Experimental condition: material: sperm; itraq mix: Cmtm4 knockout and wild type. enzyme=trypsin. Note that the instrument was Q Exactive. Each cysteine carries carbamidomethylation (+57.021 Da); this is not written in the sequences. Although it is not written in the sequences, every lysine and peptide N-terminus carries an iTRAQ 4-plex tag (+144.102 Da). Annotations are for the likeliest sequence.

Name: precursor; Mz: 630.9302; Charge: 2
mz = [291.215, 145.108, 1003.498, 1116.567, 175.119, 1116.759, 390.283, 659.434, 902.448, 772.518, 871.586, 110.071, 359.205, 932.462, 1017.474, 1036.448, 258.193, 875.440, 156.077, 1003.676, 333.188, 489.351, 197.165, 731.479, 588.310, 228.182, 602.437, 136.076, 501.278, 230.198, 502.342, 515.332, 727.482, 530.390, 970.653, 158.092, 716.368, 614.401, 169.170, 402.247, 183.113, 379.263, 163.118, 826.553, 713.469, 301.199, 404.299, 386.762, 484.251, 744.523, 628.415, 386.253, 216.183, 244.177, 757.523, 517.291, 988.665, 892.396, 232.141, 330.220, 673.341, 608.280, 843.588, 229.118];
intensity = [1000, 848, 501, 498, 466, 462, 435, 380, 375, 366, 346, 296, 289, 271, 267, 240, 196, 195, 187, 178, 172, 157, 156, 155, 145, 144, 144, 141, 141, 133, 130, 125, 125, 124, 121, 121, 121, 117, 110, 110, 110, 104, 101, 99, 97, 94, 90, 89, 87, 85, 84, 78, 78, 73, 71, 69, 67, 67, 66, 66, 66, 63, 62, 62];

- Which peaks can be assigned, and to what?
  145.11 is cleaved tag, 230.20 is a_1, 258.19 is b_1, 291.22 is y_1, 386.76 is b_4^2, 390.28 is y_2, 489.35 is y_3, 502.34 is y_6^2, 515.33 is internal KEL, 530.39 is b_2, 602.44 is y_4, 614.40 is internal KELV, 659.43 is b_3, 713.47 is y_5-H2O, 731.48 is y_5, 744.52 is a_4, 772.52 is b_4, 843.59 is a_5, 871.59 is b_5, 970.65 is b_6, 1003.68 is y_6

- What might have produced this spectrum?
  IKELVVK
Certainty: 0.90